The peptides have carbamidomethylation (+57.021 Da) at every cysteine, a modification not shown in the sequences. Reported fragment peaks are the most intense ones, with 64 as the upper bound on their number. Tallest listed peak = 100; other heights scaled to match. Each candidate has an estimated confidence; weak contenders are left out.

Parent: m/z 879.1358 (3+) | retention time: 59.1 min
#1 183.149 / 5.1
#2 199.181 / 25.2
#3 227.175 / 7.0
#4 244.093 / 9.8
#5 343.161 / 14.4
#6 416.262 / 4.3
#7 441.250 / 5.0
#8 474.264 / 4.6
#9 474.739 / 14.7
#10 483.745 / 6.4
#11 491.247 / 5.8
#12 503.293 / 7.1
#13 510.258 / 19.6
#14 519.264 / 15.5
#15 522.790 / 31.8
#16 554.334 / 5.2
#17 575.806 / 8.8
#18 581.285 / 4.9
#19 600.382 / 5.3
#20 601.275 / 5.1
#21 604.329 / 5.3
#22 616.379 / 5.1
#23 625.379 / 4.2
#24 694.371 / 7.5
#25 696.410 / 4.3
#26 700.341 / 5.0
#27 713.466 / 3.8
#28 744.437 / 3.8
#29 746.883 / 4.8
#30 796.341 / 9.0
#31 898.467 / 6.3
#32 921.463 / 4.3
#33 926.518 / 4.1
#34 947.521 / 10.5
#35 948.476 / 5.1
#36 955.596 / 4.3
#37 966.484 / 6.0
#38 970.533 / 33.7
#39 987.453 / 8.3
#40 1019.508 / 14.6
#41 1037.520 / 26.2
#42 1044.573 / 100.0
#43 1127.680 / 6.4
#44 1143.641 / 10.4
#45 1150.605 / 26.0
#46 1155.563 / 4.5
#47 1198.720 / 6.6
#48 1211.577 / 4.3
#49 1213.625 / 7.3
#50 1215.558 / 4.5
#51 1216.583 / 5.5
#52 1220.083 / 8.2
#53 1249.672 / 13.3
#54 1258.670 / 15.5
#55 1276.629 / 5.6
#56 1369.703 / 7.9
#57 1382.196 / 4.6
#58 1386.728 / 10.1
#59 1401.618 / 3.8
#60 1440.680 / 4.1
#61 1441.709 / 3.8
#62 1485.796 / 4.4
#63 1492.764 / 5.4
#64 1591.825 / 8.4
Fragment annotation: 491.247: y(5), 604.329: y(6), 947.521: y(9), 474.264: y(9)++, 1044.573: y(10), 522.790: y(10)++, 1143.641: y(11), 1258.670: y(12), 1386.728: y(13), 1485.796: y(14), 581.285: b(6), 694.371: b(7), 966.484: b(11), 483.745: b(11)++, 1037.520: b(12), 519.264: b(12)++, 1150.605: b(13), 575.806: b(13)++, 1249.672: b(14), 1492.764: b(16), 746.883: b(16)++, 1591.825: b(17), 1369.703: y(13)-NH3, 948.476: b(11)-H2O, 474.739: b(11)-H2O++, 1019.508: b(12)-H2O, 510.258: b(12)-H2O++, 244.093: QD internal, 343.161: VQD internal, 441.250: VPPF internal, 554.334: PPFVI internal
What it could be:
- IGAHAMLGGASALVQDVPPFVIAASDK (0.90)
Calculated monoisotopic mass: 2634.3840 Da; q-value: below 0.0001; From protein: Acyl-[acyl-carrier-protein]--UDP-N-acetylglucosamine O-acyltransferase (lpxA, Q0KA28); Residues: 161-187; Taxon: Cupriavidus necator
Likely also present: ACDVHNVPCATNVATAELLIAGLAR [z=3] - 416.262: y(4), 600.382: y(6), 713.466: y(7), 796.341: b(7), 955.596: y(9), 1127.680: y(11), 1198.720: y(12)

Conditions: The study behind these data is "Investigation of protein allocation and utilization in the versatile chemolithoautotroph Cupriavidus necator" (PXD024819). This sample is of Cupriavidus necator H16 origin. Experimental condition: strain: H16 (DSM 428); genome: GCA_000009285.2; material: whole cells; setting: chemostat steady state; medium: minimal medium, ammonium limitation (fructose carbon source); dilution rate: 0.25 per hour. Digestion: trypsin. Instrument: Q Exactive HF (fragmentation by HCD).